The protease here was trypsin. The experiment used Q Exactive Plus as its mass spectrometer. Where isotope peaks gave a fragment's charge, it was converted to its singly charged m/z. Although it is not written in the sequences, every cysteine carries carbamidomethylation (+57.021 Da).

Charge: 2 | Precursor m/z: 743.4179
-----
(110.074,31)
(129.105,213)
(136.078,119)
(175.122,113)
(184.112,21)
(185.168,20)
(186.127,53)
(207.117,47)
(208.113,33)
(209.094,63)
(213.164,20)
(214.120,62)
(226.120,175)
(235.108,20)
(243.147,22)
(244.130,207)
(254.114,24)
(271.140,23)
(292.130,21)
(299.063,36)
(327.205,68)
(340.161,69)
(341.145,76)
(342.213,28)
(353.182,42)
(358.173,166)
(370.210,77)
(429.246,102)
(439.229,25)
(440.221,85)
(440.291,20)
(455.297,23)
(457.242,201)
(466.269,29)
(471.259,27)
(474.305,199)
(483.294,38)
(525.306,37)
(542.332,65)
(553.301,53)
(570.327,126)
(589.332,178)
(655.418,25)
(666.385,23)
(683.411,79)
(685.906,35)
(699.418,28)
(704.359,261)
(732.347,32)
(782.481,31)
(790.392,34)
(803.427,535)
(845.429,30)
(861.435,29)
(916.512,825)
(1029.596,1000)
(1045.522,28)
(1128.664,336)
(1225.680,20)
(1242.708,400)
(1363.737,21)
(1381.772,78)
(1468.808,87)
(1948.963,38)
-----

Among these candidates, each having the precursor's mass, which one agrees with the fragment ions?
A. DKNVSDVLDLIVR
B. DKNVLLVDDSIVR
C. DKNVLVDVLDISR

Answer: B
Matches (b and y ions) = 8 for A, 17 for B and 10 for C.

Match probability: 99%
Identified fragments:
175.122 y1
214.120 internal NV
226.120 b2-H2O
243.147 internal KN
244.130 b2
327.205 internal NVL
340.161 b3-H2O
341.145 b3-NH3
342.213 b6++
358.173 b3
429.246 a4
439.229 b4-H2O
440.291 internal NVLL
455.297 internal KNVL
457.242 b4
474.305 y4
542.332 a5
553.301 b5-NH3
570.327 b5
589.332 y5
655.418 a6
666.385 b6-NH3
683.411 b6
685.906 y12++
704.359 y6
782.481 b7
803.427 y7
916.512 y8
1029.596 y9
1128.664 y10
1225.680 y11-NH3
1242.708 y11